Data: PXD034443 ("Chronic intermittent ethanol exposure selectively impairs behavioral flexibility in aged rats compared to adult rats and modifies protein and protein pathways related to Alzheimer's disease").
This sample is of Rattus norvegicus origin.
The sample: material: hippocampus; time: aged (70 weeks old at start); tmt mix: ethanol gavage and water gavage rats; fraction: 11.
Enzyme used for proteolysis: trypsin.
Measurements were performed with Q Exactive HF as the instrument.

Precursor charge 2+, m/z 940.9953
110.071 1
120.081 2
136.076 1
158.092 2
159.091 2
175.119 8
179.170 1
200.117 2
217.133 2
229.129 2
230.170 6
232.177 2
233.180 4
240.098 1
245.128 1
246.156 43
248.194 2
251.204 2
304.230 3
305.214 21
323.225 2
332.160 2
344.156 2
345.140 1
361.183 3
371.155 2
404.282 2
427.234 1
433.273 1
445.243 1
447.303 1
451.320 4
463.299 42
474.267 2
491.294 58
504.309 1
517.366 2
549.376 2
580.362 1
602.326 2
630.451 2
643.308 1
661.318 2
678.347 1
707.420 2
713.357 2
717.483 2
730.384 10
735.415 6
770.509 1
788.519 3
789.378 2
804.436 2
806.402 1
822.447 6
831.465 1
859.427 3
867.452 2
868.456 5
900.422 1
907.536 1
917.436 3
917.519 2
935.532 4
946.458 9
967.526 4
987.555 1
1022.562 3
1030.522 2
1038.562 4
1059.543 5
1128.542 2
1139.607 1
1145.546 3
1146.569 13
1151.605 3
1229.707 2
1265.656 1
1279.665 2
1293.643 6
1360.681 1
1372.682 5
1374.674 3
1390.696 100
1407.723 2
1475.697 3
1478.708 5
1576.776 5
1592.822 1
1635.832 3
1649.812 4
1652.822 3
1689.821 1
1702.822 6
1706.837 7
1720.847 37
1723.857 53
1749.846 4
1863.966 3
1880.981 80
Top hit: [TMTpro]-WPFSLSEQQLDAR
Assignment confidence: 0.99
Runners-up: none found
Chemical formula: C79[13C]7H130N20[15N]2O25
Precursor mass error: +0.4 ppm
Intensity explained: 67%
Cleavages seen: 12 of 12
Source protein: Sorting nexin-27 (Snx27, Q8K4V4)
Organism: Rattus norvegicus
Residues whose order the peaks leave open: none
Interpreted peaks: 120.08 = imm. F, 158.09 = y(1)-NH3, 159.09 = imm. W, 175.12 = y(1), 217.13 = int PF-CO, 229.13 = y(2)-NH3, 245.13 = int PF, 246.16 = y(2), 305.21 = intact tag, 332.16 = int PFS, 344.16 = y(3)-NH3, 345.14 = int SEQ, 361.18 = y(3), 445.24 = int PFSL, 463.30 = a(1), 474.27 = y(4), 491.29 = b(1), 602.33 = y(5), 661.32 = int PFSLSE, 707.42 = a(3), 713.36 = y(6)-NH3, 730.38 = y(6), 735.42 = b(3), 804.44 = b(4)-H2O, 822.45 = b(4), 859.43 = y(7), 907.54 = a(5), 917.52 = b(5)-H2O, 935.53 = b(5), 946.46 = y(8), 1022.56 = b(6), 1059.54 = y(9), 1146.57 = y(10), 1151.61 = b(7), 1279.67 = b(8), 1293.64 = y(11), 1372.68 = y(12)-H2O, 1390.70 = y(12), 1407.72 = b(9), 1635.83 = b(11), 1880.98 = prec